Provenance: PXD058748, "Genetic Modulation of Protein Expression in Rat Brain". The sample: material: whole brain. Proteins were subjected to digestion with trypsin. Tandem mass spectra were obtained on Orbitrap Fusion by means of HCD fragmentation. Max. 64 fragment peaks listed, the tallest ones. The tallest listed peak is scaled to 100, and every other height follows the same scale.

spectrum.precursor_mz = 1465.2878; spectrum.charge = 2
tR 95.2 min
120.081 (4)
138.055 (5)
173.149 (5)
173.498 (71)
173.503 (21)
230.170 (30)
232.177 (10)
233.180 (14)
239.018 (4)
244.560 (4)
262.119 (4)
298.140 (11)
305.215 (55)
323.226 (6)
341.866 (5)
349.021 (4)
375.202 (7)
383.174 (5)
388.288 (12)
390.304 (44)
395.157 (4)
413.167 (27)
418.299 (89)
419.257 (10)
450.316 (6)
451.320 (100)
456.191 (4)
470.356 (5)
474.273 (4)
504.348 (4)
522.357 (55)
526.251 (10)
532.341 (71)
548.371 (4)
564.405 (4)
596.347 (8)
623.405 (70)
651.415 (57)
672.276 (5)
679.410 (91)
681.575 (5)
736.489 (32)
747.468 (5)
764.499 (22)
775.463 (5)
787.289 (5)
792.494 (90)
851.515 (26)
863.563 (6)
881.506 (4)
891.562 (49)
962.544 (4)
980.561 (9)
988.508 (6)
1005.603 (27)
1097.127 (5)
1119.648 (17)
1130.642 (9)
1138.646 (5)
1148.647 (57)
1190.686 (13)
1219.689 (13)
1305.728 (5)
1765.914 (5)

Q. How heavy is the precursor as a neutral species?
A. Take the m/z, subtract 1.00728, multiply what remains by 2, and you get 2928.561 Da.

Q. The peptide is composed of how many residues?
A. Its length is 22 residues.

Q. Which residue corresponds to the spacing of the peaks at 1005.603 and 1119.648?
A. The gap equals 114.045 and corresponds to asparagine (N), which has a residue mass of 114.043.

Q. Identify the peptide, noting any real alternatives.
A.
- [TMTpro]-INFLVNNAGGQFMAPAEDITAK[TMTpro] (99%)

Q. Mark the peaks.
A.
451.320,y1
679.410,b3
792.494,b4
418.299,b1
532.341,b2
623.405,y3
1148.647,y8
651.415,a3
522.357,y2
305.215,intact tag
891.562,b5
390.304,a1
736.489,y4
413.167,PAED internal
1005.603,b6
851.515,y5
764.499,a4
1119.648,b7
1190.686,b8
1219.689,y9
298.140,PAE internal
526.251,PAEDI internal
980.561,y6
1130.642,y8-H2O
375.202,NFL internal
863.563,a5
775.463,b4-NH3
474.273,NFLV internal
962.544,y6-H2O
120.081,Imm-F
504.348,a2
262.119,NF internal

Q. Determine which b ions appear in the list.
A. b1, b2, b3, b4, b5, b6, b7 and b8.